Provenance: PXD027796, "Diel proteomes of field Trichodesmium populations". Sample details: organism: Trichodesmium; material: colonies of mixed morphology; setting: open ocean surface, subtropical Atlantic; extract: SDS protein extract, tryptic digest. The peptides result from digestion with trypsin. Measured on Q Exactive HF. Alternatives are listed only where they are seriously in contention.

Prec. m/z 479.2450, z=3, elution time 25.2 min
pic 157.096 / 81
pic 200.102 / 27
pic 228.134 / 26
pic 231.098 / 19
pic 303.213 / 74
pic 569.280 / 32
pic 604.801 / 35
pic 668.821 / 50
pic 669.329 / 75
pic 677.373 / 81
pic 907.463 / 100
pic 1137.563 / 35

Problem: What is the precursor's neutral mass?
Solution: First m/z − 1.00728, then × 3: 1434.713 Da.

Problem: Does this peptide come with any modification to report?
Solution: No, there is none to report.

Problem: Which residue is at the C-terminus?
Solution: K, that is, lysine.

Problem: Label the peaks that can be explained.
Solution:
b2+: 157.10
GAA internal: 200.10
b3+: 228.13
TE internal: 231.10
y2+: 303.21
y9++: 569.28
y10++: 604.80
y12++: 668.82
y5+: 677.37
y7+: 907.46

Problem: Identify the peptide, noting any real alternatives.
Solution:
* VGAATETEMKDRK (99%)